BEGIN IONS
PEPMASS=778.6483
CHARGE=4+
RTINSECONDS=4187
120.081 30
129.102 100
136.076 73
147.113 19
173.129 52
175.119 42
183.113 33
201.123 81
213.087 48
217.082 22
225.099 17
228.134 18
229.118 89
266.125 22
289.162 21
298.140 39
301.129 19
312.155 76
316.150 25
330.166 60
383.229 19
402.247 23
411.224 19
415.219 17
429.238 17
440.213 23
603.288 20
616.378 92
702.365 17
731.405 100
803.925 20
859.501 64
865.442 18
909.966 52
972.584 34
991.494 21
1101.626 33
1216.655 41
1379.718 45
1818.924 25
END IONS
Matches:
1. IDTVVLSHQHYPDVQYDELKDTLINR: high, 99%
Molecular formula: C138H215N37O45 | Error: -1.0 ppm | Matched intensity: 81% | Species: Treponema denticola | Precursor neutral mass: 3110.564 Da | Stretches of unproven order: I1-D2, V5-H10, P12-D13, V14-Q15, T22-L23
Labelled peaks:
731.41	y6
616.38	y5
229.12	b2
201.12	a2
312.16	b3-18
136.08	imm. Y
859.50	y7
330.17	b3
909.97	y15^2+
213.09	internal PD
1379.72	y11
175.12	y1
1216.66	y10
298.14	internal DTV-18
972.58	y8
1101.63	y9
1818.92	y15
316.15	internal DTV
402.25	y3
440.21	internal PDVQ
217.08	internal DT
266.13	internal HQ
991.49	y16^2+
289.16	y2
803.93	y13^2+
411.22	b4-18
301.13	internal HY
228.13	internal VQ
415.22	internal DTVV
429.24	b4
225.10	internal SH

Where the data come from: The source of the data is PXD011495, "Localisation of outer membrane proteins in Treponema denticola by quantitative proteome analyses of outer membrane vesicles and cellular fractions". Sample organism: Treponema denticola ATCC 35405. Recorded for this sample: strain: ATCC 35405. Proteins were digested with trypsin. Run on Q Exactive.